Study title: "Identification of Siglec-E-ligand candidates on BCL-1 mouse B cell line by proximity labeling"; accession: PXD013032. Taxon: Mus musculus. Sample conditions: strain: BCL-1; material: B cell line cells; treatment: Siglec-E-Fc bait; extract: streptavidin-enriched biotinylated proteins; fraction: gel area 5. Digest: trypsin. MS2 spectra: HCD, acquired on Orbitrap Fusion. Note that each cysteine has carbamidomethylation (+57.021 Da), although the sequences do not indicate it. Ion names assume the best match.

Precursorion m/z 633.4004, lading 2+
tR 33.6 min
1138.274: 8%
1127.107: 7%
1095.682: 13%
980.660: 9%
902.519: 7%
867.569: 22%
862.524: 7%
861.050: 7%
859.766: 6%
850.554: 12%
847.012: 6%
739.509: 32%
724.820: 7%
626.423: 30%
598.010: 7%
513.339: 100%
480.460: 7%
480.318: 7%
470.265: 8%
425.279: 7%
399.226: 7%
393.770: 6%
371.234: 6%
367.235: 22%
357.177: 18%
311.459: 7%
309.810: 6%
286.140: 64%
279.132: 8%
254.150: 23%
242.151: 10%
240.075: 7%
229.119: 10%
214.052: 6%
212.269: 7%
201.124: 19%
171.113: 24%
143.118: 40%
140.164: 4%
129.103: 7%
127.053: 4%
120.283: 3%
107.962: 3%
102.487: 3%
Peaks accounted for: 513.339 [y4], 626.423 [y5 +L], 739.509 [y6 +I], 867.569 [y7 +Q], 980.660 [y8 +L], 1095.682 [y9 +D], 171.113 [b2 +AV], 286.140 [b3 +D], 399.226 [b4 +L], 129.103 [y1-H2O], 143.118 [a2], 201.124 [int DL-CO], 229.119 [int DL], 242.151 [int LQ], 254.150 [int PK[+27.9949]], 357.177 [int DLQ], 367.235 [int LPK[+27.9949]], 470.265 [int DLQI], 480.318 [int ILPK[+27.9949]]
Candidate peptides:
#1 AVDLQILPK[+27.9949]IK [0.85]
Mods: formylation on K9
Matched intensity: 74%
Bonds covered: 6 of 10
Protein: Large ribosomal subunit protein eL6 (Rpl6, P47911)
Observed mass: 1264.786 Da
Order not shown by the fragments: A1-V2, P8-K11